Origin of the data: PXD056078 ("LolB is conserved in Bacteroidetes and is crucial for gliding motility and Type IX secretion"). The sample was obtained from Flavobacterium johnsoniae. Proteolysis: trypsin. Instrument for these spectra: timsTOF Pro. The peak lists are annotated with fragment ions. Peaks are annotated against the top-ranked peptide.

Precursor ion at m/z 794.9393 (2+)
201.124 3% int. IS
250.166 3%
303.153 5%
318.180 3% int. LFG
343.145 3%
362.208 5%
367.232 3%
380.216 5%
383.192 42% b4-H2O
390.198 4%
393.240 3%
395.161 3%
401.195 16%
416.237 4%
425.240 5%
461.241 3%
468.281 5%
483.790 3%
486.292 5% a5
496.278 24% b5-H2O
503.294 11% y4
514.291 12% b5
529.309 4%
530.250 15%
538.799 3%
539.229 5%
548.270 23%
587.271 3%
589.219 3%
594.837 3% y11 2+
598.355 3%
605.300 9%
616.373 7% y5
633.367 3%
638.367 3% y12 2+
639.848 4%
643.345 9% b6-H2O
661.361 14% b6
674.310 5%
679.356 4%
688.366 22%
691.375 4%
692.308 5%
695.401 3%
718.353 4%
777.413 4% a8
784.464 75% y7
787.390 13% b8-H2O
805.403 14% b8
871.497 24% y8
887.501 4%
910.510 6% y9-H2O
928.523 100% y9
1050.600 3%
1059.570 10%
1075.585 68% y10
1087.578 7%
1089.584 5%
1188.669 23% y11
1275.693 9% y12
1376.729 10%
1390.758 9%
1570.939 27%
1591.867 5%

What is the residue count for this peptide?
15 residues in total.

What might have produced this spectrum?
AEISLFGSPAITLNR, very strong, 99%

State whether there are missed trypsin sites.
No site was missed.

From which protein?
Putative auto-transporter adhesin head GIN domain-containing protein (Fjoh_0198, A5FNI5), residues 264 to 278.

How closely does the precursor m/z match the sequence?
The calculated m/z is 794.9383, so the error is +1.3 ppm.

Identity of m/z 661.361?
The ion at m/z 661.361 is b6, corresponding to the first 6 residues (AEISLF), charge 1+.